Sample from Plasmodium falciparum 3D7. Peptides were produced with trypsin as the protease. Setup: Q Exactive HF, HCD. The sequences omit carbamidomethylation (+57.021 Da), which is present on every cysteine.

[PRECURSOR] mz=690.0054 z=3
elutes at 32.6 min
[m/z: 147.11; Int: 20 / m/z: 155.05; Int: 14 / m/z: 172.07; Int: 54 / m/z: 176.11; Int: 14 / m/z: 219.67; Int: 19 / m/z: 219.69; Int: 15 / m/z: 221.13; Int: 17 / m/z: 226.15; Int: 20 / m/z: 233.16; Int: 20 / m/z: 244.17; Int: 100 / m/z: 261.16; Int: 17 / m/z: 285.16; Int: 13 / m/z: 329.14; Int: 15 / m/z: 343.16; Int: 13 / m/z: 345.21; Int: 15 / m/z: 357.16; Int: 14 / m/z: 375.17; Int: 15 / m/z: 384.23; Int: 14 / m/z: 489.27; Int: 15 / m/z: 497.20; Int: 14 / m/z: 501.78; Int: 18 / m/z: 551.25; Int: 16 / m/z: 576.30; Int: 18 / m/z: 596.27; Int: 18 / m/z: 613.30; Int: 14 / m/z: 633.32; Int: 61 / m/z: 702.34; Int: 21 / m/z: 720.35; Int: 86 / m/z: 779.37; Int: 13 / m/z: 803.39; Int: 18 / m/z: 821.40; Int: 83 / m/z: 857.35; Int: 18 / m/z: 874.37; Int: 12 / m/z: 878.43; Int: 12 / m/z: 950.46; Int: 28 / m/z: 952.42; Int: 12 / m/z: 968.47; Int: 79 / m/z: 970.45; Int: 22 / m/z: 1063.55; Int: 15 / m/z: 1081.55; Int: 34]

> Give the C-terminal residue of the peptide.
K, that is, lysine.

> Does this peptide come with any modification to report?
No reportable modification.

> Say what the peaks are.
y2	244.17
y8	720.35
y9	821.40
y10	968.47
y7	633.32
b2	172.07
y11	1081.55
y10-H2O	950.46
y8-H2O	702.34
IF-CO internal	233.16
y1	147.11
y2-H2O	226.15
b8-NH3	857.35
y6	576.30
y9-H2O	803.39
b6-NH3	596.27
IF internal	261.16
NDV internal	329.14
y11-H2O	1063.55
y5	489.27
y3	345.21
CTI internal	375.17
b5-NH3	497.20
y4-H2O	384.23
b2-NH3	155.05
CTI-H2O internal	357.16
b6	613.30
LND internal	343.16
b3	285.16
b8	874.37

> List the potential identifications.
GNLNDVCTIIFTSGSSGTPK (prob. 99%)

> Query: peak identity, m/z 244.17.
At m/z 244.17: y2, corresponding to the last 2 residues (PK), charge 1+.